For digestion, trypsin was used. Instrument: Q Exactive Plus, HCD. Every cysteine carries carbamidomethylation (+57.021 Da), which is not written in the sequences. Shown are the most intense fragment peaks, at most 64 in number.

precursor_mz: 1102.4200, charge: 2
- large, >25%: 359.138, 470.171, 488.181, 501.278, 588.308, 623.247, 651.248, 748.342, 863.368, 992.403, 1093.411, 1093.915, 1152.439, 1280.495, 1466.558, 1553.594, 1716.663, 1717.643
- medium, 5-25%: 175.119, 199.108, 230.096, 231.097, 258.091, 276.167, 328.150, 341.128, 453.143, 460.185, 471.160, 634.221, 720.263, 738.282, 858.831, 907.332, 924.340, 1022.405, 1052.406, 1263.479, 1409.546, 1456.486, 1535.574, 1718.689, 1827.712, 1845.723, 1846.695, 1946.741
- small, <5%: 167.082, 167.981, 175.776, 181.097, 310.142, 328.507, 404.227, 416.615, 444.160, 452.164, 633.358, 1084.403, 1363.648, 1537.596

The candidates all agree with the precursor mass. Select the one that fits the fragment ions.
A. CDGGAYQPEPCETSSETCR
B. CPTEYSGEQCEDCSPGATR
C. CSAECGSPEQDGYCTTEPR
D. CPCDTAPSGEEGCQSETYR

B: CPTEYSGEQCEDCSPGATR. Matched fragment ions of the b and y series: 2 for A, 26 for B, 2 for C and 4 for D.

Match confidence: almost certain, 99%
Ion assignments: 175.119 = y1, 276.167 = y2, 404.227 = y4, 501.278 = y5, 588.308 = y6, 748.342 = y7, 863.368 = y8, 992.403 = y9, 1152.439 = y10, 1280.495 = y11, 1409.546 = y12, 1466.558 = y13, 1553.594 = y14, 1716.663 = y15, 858.831 = y15++, 1845.723 = y16, 1946.741 = y17, 1022.405 = y18++, 258.091 = b2, 359.138 = b3, 488.181 = b4, 651.248 = b5, 738.282 = b6, 924.340 = b8, 1052.406 = b9, 1456.486 = b12, 1263.479 = y11-NH3, 1535.574 = y14-H2O, 1827.712 = y16-H2O, 341.128 = b3-H2O, 470.171 = b4-H2O, 720.263 = b6-H2O, 230.096 = a2, 460.185 = a4, 623.247 = a5, 1093.411 = parent-H2O++, 1093.915 = parent-NH3++, 181.097 = PT-H2O internal, 199.108 = PT internal, 231.097 = TE internal, 310.142 = PTE-H2O internal, 328.150 = PTE internal